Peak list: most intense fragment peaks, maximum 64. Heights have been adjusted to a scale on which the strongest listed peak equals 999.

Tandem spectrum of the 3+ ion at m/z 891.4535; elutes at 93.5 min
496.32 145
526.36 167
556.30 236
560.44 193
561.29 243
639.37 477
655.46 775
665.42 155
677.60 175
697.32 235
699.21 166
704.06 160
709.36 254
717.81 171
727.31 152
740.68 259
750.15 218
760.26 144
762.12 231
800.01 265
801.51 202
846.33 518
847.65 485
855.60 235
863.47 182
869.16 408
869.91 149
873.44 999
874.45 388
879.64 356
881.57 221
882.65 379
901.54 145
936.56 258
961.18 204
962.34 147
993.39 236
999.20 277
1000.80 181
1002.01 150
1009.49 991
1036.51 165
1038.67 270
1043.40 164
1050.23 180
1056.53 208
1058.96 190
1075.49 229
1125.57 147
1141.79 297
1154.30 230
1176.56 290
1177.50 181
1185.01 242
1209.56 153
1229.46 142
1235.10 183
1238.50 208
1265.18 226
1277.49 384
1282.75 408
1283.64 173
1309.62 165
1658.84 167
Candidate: [Carbamidomethyl]-VDKGVVPLAGTDGETTTQGLDGLSER
ID confidence: 55%
Other candidates: VDK[Carbamidomethyl]GVVPLAGTDGETTTQGLDGLSER (15%); another sequence or form (30%)
These differ only in where the modification sits.
Observed mass: 2671.339 Da
Matched peaks (best match): 1009.49 is y20(2+), 655.46 is b6, 846.33 is y8, 639.37 is y12(2+), 869.16 is y17(2+), 1277.49 is y12, 1141.79 is b23(2+), 1176.56 is y11, 999.20 is b20(2+), 936.56 is b9, 561.29 is y5, 1185.01 is b24(2+), 556.30 is b5, 993.39 is b10, 1075.49 is y10, 1056.53 is b21(2+), 961.18 is y19(2+), 1058.96 is y21(2+), 1177.50 is y11+i, 704.06 is y13(2+), 1209.56 is b12

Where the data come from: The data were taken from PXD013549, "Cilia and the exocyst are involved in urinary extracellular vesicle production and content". Biological source: Canis lupus familiaris. Experimental condition: strain: MDCK; material: extracellular vesicles from conditioned medium; medium: MEM with 5% exosome-depleted FBS; extract: ultracentrifugation pellet, tryptic digest. Cleavage enzyme: trypsin. For these measurements the instrument was LTQ Orbitrap Elite. Fragment tolerance: 0.5 m/z.